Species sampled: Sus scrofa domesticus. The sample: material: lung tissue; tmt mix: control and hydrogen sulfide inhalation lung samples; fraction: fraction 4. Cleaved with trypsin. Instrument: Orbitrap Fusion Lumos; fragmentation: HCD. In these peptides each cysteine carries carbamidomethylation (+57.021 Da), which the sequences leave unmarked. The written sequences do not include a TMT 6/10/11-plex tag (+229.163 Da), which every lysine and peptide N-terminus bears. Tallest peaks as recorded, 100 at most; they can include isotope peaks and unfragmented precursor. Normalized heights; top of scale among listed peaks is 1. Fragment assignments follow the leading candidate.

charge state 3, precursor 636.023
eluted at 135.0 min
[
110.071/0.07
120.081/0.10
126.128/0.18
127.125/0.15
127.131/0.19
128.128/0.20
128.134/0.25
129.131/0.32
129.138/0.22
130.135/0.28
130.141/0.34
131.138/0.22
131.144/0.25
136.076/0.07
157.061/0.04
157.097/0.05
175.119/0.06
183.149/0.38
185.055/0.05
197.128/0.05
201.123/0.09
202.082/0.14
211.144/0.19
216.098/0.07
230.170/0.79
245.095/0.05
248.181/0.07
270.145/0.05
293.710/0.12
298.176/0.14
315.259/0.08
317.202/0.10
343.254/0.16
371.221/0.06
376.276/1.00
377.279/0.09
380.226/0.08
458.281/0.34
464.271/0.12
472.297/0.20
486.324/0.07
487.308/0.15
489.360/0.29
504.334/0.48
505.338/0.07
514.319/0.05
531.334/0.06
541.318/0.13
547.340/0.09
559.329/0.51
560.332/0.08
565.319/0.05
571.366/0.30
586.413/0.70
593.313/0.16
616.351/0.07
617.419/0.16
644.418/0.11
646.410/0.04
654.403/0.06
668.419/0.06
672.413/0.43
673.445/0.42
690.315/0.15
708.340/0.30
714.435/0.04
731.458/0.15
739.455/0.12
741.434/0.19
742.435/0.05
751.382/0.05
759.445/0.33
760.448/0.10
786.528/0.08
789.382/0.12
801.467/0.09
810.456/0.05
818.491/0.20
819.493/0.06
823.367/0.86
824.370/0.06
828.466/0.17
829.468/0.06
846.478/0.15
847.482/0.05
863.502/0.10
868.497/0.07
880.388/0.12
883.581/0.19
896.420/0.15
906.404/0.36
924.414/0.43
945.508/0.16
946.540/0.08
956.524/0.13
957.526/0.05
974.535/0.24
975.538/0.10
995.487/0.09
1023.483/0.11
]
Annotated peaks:
* 376.276 = y1 +K
* 489.360 = y2 +L
* 586.413 = y3 +P
* 293.710 = y3++
* 673.445 = y4 +S
* 786.528 = y5 +L
* 883.581 = y6 +P
* 317.202 = b1 +S
* 464.271 = b2 +F
* 593.313 = b3 +E
* 708.340 = b4 +D
* 823.367 = b5 +D
* 924.414 = b6 +T
* 1023.483 = b7 +V
* 906.404 = b6-H2O
* 565.319 = a3
* 896.420 = a6
* 995.487 = a7
* 298.176 = int. TVP
* 120.081 = imm. F
* 230.170 = intact tag
* 126.128 = reporter ion
* 127.125 = reporter ion
* 127.131 = reporter ion
* 128.128 = reporter ion
* 128.134 = reporter ion
* 129.131 = reporter ion
* 129.138 = reporter ion
* 130.135 = reporter ion
* 130.141 = reporter ion
* 131.138 = reporter ion
* 131.144 = reporter ion
* 377.279 = y1 13C
* 824.370 = b5 13C
Proposed sequence: SFEDDTVPLSPLK
Estimated probability: 99%
Runners-up: -
Calculated mass: 1905.0501 Da | Explained intensity: 52% | Backbone bonds with an ion: 12 of 12 | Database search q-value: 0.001 | Source protein: Adducin 3 (ADD3, A0A8D1HCF3) | Organism: Sus scrofa | Precursor neutral mass: 1905.047 Da | Specificity: one end was not made by the enzyme | Residues whose order the peaks leave open: none